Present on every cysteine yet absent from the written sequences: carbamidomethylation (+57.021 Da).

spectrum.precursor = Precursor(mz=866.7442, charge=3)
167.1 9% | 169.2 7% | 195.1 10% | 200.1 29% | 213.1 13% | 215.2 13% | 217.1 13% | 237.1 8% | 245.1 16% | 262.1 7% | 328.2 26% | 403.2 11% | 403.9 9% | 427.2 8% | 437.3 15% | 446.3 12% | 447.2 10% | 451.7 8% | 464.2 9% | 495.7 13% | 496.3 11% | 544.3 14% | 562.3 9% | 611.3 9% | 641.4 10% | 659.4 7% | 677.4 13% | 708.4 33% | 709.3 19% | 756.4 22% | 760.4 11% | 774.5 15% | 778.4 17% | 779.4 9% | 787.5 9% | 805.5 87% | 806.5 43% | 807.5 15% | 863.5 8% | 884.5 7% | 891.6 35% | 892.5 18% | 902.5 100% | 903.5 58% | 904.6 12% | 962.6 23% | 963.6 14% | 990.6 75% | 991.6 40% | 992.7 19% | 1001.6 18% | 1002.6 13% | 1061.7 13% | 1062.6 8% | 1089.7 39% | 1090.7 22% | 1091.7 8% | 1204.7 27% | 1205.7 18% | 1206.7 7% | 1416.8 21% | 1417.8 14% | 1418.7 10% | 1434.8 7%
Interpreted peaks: 262.1 [y2 +DK]; 464.2 [y4 +SD]; 611.3 [y5 +F]; 708.4 [y6 +P]; 805.5 [y7 +P]; 403.2 [y7++]; 902.5 [y8 +P]; 451.7 [y8++]; 1001.6 [y9 +V]; 200.1 [b1 +(carb)-R]; 778.4 [b6]; 891.6 [b7 +L]; 990.6 [b8 +V]; 1089.7 [b9 +V]; 1204.7 [b10 +D]; 1434.8 [b12 +ET]; 245.1 [y2-NH3]; 787.5 [y7-H2O]; 884.5 [y8-H2O]; 760.4 [b6-H2O]; 863.5 [a7]; 962.6 [a8]; 1061.7 [a9]; 446.3 [y4-H2O or b7++]; 709.3 [y6 isotope]; 779.4 [b6 isotope]; 806.5 [y7 isotope]; 892.5 [b7 isotope]; 903.5 [y8 isotope]; 991.6 [b8 isotope]; 1002.6 [y9 isotope]; 1090.7 [b9 isotope]; 1205.7 [b10 isotope]
Candidates:
- (carb)-RPCFSSLVVDETYVPPPFSDDK | favoured
Observed mass: 2597.211 Da

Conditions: Cleavage enzyme: trypsin. Which fragmentation method? HCD. Expect fragment mass errors of up to 0.5 m/z.